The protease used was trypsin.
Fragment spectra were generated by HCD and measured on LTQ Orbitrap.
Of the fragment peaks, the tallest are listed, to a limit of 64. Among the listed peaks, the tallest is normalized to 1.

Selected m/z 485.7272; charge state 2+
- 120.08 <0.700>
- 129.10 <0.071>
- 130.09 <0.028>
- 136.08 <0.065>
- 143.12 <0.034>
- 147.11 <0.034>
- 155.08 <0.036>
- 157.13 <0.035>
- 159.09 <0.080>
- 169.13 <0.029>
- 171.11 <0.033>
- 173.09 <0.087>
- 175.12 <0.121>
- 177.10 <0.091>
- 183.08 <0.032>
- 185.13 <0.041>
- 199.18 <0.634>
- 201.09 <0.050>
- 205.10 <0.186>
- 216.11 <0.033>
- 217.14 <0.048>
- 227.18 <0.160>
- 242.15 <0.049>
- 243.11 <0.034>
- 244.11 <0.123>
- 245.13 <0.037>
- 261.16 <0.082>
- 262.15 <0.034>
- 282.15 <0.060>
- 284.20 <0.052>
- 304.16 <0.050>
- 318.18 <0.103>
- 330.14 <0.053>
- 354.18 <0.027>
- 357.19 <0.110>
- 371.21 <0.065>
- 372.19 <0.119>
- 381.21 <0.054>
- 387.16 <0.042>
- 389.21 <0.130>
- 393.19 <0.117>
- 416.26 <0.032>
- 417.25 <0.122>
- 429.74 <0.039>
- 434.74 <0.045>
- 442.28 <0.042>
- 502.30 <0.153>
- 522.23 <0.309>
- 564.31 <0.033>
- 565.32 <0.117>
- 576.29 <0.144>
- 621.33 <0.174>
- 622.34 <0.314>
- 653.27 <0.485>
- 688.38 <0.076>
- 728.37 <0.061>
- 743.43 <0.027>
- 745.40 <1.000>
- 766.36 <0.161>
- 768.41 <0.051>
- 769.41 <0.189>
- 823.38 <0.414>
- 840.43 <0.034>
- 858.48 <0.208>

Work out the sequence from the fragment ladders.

The 2+ precursor ion, m/z 485.7272, has neutral mass 969.440 Da.

y ladder from the C-terminus, baseline water + proton = 19.018:
y1 175.12: +156.10 = R
y2 262.15: +87.03 = S
y3 393.19: +131.04 = M
y4 522.23: +129.04 = E
y5 653.27: +131.04 = M
y6 766.36: +113.09 = L/I
y7 823.38: +57.02 = G
What remains between the final y ion and the whole peptide (MH+)? 147.07 = F

b ions, from the N-terminus, starting at a proton (1.007):
b2 205.10: +204.09 = a gap that may be F + G (this step gives no order)
b3 318.18: +113.08 = L/I

The matched peptide reads FGLMEMSR and has a calculated mass of 969.441 Da. Note that the steps do not separate L from I.

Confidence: 99%
Assignments: 120.08 [imm F] | 653.27 [y5] | 823.38 [y7] | 522.23 [y4] | 205.10 [b2] | 766.36 [y6] | 175.12 [y1] | 393.19 [y3] | 318.18 [b3] | 177.10 [a2] | 245.13 [y2-17] | 262.15 [y2]
Probably co-isolated: LLGWIQNK/2 at m/z 486.29, with 147.11 [y1] | 227.18 [b2] | 261.16 [y2] | 284.20 [b3] | 389.21 [y3] | 502.30 [y4] | 688.38 [y5] | 745.40 [y6] | 858.48 [y7]